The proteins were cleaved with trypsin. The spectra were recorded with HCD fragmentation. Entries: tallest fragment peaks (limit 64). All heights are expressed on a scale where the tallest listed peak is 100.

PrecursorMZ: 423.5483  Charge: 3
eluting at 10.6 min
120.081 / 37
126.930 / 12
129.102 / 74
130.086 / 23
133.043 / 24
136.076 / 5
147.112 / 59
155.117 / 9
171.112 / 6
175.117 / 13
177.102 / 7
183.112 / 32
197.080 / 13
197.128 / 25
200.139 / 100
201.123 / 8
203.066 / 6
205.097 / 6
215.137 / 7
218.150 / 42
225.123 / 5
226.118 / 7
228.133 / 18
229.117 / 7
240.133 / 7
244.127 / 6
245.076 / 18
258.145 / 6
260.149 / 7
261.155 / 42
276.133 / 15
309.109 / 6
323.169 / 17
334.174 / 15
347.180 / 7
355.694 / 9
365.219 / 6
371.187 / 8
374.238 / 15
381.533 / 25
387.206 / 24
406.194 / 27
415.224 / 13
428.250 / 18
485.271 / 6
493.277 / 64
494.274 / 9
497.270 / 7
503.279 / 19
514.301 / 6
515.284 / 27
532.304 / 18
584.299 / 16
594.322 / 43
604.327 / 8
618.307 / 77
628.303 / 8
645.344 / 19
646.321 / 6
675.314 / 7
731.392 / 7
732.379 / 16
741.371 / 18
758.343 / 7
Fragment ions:
147.11 y1 +K
218.15 y2 +A
365.22 y3 +F
183.11 y3^2
493.28 y5 +AG
594.32 y6 +T
258.15 b2 +KE
428.25 b4 +LG
515.28 b5 +S
675.31 b6 +C[Carbamidomethyl]
129.10 y1-H2O
130.09 y1-NH3
200.14 y2-H2O
201.12 y2-NH3
240.13 b2-H2O
497.27 b5-H2O
758.34 b7-H2O
276.13 int(AGF)
120.08 imm. F
133.04 imm. C(cam)
Best match: KELGSC[Carbamidomethyl]TAGFAK, 99%
PTMs: carbamidomethylation on C6; Elemental formula: C54H89N15O18S; Calculated monoisotopic mass: 1267.6231 Da; Precursor mass error: -0.0 ppm; Bond coverage: 8 of 11; Neutral mass: 1267.623 Da; Order taken from the database: K1-E2, L3-G4, A8-G9